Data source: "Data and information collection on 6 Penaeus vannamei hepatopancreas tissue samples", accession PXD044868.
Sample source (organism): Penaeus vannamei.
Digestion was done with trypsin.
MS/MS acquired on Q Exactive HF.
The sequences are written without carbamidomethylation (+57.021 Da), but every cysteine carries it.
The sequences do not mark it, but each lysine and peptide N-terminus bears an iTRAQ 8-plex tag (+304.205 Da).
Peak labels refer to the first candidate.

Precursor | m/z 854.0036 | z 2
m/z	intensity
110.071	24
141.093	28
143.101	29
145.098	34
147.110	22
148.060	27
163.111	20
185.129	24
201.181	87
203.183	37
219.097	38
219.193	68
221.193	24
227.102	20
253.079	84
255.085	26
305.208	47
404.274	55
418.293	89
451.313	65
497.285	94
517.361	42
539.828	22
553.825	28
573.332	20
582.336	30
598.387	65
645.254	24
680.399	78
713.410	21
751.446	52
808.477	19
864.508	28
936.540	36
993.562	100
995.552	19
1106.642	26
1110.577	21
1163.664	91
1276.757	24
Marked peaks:
148.060,y1+ +E
219.097,y2+ +A
404.274,b1+ +V
517.361,b2+ +L
808.477,b5+ +YAG
936.540,b6+ +Q
993.562,b7+ +G
1106.642,b8+ +I
1163.664,b9+ +G
1276.757,b10+ +L
305.208,whole tag
Top hit: VLYAGQGIGLVIAE, almost certain, 99%
PTMs: only the fixed ones
Chemical formula: C72[13C]7H131N18[15N]O22
Calculated monoisotopic mass: 1705.9921 Da
Bond coverage: 10 of 13
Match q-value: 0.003
Protein: Xanthine dehydrogenase (C7M84_013571, A0A3R7NW33)
Protein positions: 606-619
Protein's organism: Penaeus vannamei
Peptide ends: one end was not made by the enzyme